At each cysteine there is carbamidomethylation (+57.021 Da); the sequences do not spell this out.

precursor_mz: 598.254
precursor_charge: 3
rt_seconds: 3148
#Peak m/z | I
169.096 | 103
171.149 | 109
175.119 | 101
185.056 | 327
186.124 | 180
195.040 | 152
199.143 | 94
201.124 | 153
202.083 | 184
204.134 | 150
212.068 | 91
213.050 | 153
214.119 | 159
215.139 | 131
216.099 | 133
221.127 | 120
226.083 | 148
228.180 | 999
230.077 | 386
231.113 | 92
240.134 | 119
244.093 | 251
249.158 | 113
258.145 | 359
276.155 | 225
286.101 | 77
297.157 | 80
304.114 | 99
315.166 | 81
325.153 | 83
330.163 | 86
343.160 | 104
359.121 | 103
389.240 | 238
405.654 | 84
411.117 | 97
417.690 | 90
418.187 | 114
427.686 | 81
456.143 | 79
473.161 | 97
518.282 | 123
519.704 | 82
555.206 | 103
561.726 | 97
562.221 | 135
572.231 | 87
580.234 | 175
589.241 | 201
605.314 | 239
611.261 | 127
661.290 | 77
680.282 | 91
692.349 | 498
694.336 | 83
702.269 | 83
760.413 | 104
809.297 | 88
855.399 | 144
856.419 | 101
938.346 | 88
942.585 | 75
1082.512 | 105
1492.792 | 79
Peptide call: DNENVVNEYSSELEK and an aluminium ion in place of three protons (+23.958 Da), position not fixed by the fragments 90%
From protein: Fibrinogen beta chain (FGB, P02675)
Location: 164-178
Annotated peaks: 202.083 [a2], 212.068 [b2-18], 213.050 [b2-17], 230.077 [b2], 258.145 [y2-18], 276.155 [y2], 286.101 [int. SSE-18], 304.114 [int. SSE], 325.153 [int. ENV-18], 343.160 [int. ENV], 359.121 [b3], 389.240 [y3], 456.143 [b4-17], 473.161 [b4], 518.282 [y4], 555.206 [b5-17], 561.726 [y9^2+], 572.231 [b5], 605.314 [y5], 611.261 [y10^2+], 692.349 [y6], 855.399 [y7], 938.346 [b8]

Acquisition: Sample organism: Homo sapiens. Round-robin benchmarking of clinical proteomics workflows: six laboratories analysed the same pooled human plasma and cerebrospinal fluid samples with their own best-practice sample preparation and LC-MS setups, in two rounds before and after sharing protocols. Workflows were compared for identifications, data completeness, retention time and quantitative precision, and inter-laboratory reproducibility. The digestion used trypsin. Fragmentation mode: HCD.